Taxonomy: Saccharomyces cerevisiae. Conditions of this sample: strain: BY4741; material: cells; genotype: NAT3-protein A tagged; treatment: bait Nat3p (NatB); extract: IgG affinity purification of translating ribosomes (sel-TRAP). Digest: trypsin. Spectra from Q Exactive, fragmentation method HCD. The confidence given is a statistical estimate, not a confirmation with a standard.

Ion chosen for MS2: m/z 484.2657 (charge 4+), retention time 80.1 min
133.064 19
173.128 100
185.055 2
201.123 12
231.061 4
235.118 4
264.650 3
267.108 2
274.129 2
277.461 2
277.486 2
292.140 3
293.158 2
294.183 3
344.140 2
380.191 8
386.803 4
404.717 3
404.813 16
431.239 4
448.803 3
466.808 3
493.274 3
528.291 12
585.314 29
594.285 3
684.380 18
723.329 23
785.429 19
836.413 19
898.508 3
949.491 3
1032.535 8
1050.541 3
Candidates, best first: {"SIDDLIHEIITVGPHFK": 0.99}
Mods: none
Molecular formula: C89H140N22O26
Theoretical neutral mass: 1933.0309 Da
Precursor mass error: +1.4 ppm
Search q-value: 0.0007
Neutral mass: 1933.034 Da
Order taken from the database: S1-I2, D3-I9, F16-K17
Interpreted peaks:
133.064 19 unassigned
173.128 100 a_2
185.055 2 unassigned
201.123 12 b_2
231.061 4 internal DD
235.118 4 internal PH
264.650 3 y_4^2
267.108 2 internal HE
274.129 2 unassigned
277.461 2 unassigned
277.486 2 unassigned
292.140 3 internal GPH
293.158 2 y_5^2
294.183 3 y_2
344.140 2 unassigned
380.191 8 internal IHE
386.803 4 unassigned
404.717 3 unassigned
404.813 16 unassigned
431.239 4 y_3
448.803 3 unassigned
466.808 3 unassigned
493.274 3 internal LIHE
528.291 12 y_4
585.314 29 y_5
594.285 3 unassigned
684.380 18 y_6
723.329 23 unassigned
785.429 19 y_7
836.413 19 unassigned
898.508 3 y_8
949.491 3 unassigned
1032.535 8 unassigned
1050.541 3 unassigned